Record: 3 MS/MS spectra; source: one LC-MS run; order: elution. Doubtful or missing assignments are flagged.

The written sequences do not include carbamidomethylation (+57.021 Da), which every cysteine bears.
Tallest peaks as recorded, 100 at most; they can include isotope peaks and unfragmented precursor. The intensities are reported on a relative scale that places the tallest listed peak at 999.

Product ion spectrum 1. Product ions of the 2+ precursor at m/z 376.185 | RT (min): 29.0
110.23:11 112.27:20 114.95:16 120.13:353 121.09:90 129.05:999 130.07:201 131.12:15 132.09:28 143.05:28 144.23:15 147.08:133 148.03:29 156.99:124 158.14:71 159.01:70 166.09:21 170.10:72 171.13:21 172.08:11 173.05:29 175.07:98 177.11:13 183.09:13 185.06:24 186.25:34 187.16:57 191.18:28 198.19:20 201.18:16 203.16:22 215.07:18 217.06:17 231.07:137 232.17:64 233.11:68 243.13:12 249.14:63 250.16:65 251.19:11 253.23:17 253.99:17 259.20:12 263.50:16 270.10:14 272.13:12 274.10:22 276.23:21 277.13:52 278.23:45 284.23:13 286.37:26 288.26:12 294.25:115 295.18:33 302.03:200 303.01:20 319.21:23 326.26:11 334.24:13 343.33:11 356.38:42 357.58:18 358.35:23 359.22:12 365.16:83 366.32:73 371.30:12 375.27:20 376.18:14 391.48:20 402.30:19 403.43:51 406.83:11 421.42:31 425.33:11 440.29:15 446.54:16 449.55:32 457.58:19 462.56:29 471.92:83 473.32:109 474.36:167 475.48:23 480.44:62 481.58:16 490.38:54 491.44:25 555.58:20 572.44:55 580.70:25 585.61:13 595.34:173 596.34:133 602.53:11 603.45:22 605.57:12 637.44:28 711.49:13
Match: GVDDAFK
Chance of being right: 65%
Alternatives: -
Peaks accounted for:
147.08  y1
294.25  y2
365.16  y3
595.34  y5
156.99  b2
276.23  y2-H2O
277.13  y2-NH3
129.05  a2
120.13  imm. F

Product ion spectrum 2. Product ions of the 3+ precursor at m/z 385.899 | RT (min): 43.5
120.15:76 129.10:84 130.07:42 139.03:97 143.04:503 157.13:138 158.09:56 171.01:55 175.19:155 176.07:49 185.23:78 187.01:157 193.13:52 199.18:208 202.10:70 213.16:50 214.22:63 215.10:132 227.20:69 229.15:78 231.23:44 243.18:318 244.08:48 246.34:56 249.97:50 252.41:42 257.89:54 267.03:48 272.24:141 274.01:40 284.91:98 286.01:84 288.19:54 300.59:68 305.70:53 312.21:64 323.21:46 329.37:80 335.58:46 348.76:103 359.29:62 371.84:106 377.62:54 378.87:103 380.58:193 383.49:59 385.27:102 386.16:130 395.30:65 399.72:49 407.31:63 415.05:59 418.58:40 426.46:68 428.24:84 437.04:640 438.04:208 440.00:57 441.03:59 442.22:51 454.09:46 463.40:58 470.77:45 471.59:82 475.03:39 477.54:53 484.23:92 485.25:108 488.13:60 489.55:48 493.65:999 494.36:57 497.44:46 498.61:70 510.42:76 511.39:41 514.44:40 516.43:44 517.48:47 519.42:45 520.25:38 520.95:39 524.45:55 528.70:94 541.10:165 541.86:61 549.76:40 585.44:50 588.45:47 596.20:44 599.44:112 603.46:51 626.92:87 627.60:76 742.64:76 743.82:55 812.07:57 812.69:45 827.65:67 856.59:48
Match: unassigned

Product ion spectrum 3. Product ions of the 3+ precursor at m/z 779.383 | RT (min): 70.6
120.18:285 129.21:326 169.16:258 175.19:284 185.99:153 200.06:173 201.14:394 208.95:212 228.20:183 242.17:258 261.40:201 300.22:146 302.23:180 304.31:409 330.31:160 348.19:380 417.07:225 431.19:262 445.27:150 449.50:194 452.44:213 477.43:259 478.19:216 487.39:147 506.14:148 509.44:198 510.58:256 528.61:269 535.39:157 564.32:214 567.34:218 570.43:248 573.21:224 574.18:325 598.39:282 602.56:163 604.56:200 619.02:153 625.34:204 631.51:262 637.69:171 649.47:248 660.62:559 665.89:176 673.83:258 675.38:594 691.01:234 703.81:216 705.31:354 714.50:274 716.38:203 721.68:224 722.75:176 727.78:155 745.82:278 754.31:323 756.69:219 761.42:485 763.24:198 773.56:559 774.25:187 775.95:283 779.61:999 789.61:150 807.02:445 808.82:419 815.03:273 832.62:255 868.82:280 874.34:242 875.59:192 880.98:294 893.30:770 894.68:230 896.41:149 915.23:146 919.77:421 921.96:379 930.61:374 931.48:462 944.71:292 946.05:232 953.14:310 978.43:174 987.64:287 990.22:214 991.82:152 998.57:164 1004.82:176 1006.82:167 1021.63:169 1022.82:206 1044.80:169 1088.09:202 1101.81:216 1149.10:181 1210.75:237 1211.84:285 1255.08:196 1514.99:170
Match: not identified

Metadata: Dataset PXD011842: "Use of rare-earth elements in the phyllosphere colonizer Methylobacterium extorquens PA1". The sample was sourced from Methylorubrum extorquens PA1. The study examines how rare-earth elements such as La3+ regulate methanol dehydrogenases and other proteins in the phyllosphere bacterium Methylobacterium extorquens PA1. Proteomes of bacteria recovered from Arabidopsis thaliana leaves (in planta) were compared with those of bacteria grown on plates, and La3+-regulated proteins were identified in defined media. Conditions of this sample: strain: PA1; material: bacterial cells. The digestion used trypsin. Acquisition details: instrument Orbitrap Fusion, fragmentation HCD. Fragment masses are of low resolution, good to about 0.5 m/z.